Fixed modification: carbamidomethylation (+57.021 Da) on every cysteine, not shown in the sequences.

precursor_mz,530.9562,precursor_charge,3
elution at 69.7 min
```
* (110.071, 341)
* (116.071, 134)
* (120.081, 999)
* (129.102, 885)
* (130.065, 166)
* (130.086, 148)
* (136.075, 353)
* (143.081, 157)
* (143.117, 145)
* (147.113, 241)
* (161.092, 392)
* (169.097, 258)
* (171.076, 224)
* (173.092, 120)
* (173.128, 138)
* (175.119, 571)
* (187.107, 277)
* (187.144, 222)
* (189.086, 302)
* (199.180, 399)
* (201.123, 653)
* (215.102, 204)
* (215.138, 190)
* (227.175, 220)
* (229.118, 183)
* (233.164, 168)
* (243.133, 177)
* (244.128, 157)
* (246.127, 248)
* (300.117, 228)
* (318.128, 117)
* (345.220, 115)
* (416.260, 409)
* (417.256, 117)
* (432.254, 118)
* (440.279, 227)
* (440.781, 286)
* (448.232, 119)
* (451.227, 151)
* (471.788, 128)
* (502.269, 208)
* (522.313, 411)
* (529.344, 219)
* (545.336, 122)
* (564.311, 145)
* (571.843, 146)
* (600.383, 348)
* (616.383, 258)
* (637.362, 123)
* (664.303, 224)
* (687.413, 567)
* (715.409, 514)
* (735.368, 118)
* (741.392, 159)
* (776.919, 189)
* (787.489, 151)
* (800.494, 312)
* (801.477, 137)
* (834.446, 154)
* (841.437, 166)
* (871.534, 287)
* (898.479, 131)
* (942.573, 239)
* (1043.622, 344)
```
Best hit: TSEMVTAAIAALKER
Posterior probability: 0.99
Modifications: none
Chemical formula: C67H119N19O23S
Theoretical neutral mass: 1589.8447 Da
Mass error: +1.3 ppm
Explained intensity: 31%
Cleavages seen: 12 of 14
Protein match: H15 domain-containing protein (100120749, A0A7M7GBZ1)
Protein's organism: Nasonia vitripennis
Measured neutral mass: 1589.847 Da
Peaks accounted for: {"161.092": "a2", "171.076": "b2-H2O", "175.119": "y1", "189.086": "b2", "244.128": "internal-TAA", "300.117": "b3-H2O", "318.128": "b3", "432.254": "y3", "471.788": "y9^2", "522.313": "y10^2", "545.336": "y4", "571.843": "y11^2", "616.383": "y5", "637.362": "y12^2", "687.413": "y6", "800.494": "y7", "871.534": "y8", "942.573": "y9", "1043.622": "y10"}

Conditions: The biological material was derived from Nasonia vitripennis. enzyme=trypsin. Instrument | Q Exactive HF.